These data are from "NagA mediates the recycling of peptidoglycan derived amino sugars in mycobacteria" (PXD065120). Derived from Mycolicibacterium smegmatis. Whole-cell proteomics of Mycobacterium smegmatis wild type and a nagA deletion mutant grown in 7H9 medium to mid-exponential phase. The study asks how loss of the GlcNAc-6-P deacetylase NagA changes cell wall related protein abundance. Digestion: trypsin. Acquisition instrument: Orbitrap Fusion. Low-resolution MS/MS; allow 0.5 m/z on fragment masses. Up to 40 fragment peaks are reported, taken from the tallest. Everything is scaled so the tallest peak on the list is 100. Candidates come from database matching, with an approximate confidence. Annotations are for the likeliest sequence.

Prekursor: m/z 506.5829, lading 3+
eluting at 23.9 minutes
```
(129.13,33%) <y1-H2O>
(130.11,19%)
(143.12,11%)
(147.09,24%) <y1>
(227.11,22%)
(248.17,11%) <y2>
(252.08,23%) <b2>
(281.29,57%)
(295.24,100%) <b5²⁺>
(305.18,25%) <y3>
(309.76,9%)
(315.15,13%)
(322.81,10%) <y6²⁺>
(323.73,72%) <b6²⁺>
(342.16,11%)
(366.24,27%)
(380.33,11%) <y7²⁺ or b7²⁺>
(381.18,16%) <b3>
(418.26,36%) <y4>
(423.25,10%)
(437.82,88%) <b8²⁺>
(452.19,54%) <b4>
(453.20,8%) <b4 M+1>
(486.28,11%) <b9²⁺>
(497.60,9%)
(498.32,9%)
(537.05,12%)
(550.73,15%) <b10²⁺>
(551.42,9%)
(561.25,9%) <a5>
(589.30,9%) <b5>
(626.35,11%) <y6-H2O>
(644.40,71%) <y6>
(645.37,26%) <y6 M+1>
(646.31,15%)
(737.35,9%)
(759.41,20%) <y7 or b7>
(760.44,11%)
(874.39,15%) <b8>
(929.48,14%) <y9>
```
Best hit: HNEAHGIDPELGTK
Match confidence: 99%
Competing matches: none
Mods: none | Calculated monoisotopic mass: 1516.7270 Da | Intensity explained: 74% | Taxon: Mycolicibacterium smegmatis